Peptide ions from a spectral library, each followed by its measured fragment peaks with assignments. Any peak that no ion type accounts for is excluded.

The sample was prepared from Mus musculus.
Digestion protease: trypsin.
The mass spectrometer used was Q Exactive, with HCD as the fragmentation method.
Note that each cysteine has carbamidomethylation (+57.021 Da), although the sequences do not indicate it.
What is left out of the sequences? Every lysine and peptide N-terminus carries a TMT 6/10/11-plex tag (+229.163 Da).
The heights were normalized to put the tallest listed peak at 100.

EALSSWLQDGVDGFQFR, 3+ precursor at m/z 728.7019
[101.071, 14%] Imm-Q
[120.081, 20%] Imm-F
[158.092, 10%] y1-17
[159.091, 100%] Imm-W
[175.118, 24%] y1
[230.170, 9%] intact tag
[242.149, 6%] int LQ
[244.092, 9%] int QD
[274.118, 6%] int SW
[276.133, 5%] int FQ
[305.160, 7%] y2-17
[320.123, 4%] int DGF
[322.186, 9%] y2
[359.212, 13%] b1
[430.249, 24%] b2
[450.245, 6%] y3
[515.338, 5%] a3
[543.333, 26%] b3
[612.354, 9%] b4-18
[630.364, 30%] b4
[654.334, 51%] y5
[689.401, 10%] a5
[699.385, 35%] b5-18
[717.396, 50%] b5
[769.360, 23%] y6
[875.480, 14%] a6
[885.464, 11%] b6-18
[903.475, 16%] b6
[925.450, 22%] y8
[1016.559, 5%] b7
[1040.476, 13%] y9
[1151.513, 5%] y10-17
[1168.535, 5%] y10
Certainty: 0.99

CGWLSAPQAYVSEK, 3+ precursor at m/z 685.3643
[101.071, 13%] Imm-Q
[136.075, 44%] Imm-Y
[198.123, 15%] int PQ-28
[226.118, 87%] int PQ
[230.170, 100%] intact tag
[297.155, 45%] int APQ
[376.275, 87%] y1
[447.221, 13%] b2
[505.317, 22%] y2
[592.349, 85%] y3
[605.306, 15%] a3
[633.300, 39%] b3
[691.417, 35%] y4
[746.384, 28%] b4
[815.405, 25%] b5-18
[833.415, 41%] b5
[854.481, 19%] y5
[876.458, 10%] a6
[886.443, 17%] b6-18
[904.453, 49%] b6
[925.517, 13%] y6
Certainty: 0.99

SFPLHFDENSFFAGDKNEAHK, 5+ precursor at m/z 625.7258
[102.055, 5%] Imm-E
[110.071, 100%] Imm-H
[120.081, 100%] Imm-F
[230.170, 33%] intact tag
[245.076, 3%] int DE
[257.171, 14%] y2(2+)
[263.102, 3%] int FD
[292.689, 4%] y3(2+)
[317.202, 4%] b1
[376.275, 32%] y1
[406.236, 13%] b5(2+)
[464.270, 21%] b2
[479.770, 5%] b6(2+)
[513.334, 16%] y2
[537.284, 14%] b7(2+)
[584.371, 7%] y3
[592.860, 8%] y6(2+)
[601.804, 10%] b8(2+)
[646.412, 11%] a4
[658.827, 12%] b9(2+)
[674.406, 36%] b4
[678.884, 14%] y8(2+)
[693.337, 13%] b10-18(2+)
[702.342, 11%] b10(2+)
[714.403, 17%] y9(2+)
[787.936, 13%] y10(2+)
[811.464, 5%] b5
Certainty: 0.99

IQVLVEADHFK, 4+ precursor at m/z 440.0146
[101.071, 5%] Imm-Q
[110.071, 49%] Imm-H
[185.165, 14%] int VL-28
[201.123, 12%] int VE-28
[213.159, 6%] int VL
[225.098, 7%] int DH-28
[229.118, 12%] int VE
[230.170, 36%] intact tag
[253.093, 11%] int DH
[315.259, 15%] a1
[324.130, 7%] int ADH
[330.705, 28%] y3(2+)
[343.254, 46%] b1
[376.275, 49%] y1
[388.218, 10%] y4(2+)
[423.736, 12%] y5(2+)
[443.317, 8%] a2
[471.312, 100%] b2
[479.252, 15%] y6-18(2+)
[488.258, 11%] y6(2+)
[523.343, 65%] y2
[537.792, 12%] y7(2+)
[542.385, 16%] a3
[570.380, 47%] b3
[660.404, 13%] y3
[683.464, 6%] b4
[775.429, 6%] y4
[846.465, 5%] y5
Certainty: 0.99

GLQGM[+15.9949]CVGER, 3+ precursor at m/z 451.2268
[101.071, 32%] Imm-Q
[133.043, 33%] Imm-C(cam)
[158.092, 24%] y1-17
[175.119, 78%] y1
[187.071, 11%] int GE
[230.170, 17%] intact tag
[287.191, 36%] b1
[344.156, 16%] y3-17
[361.182, 97%] y3
[372.280, 31%] a2
[400.275, 69%] b2
[460.250, 52%] y4
[500.339, 11%] a3
[528.333, 41%] b3
[568.328, 25%] b4-17
[585.355, 100%] b4
[603.253, 9%] y5-17
[620.281, 54%] y5
[760.339, 17%] y7-64
Certainty: 0.99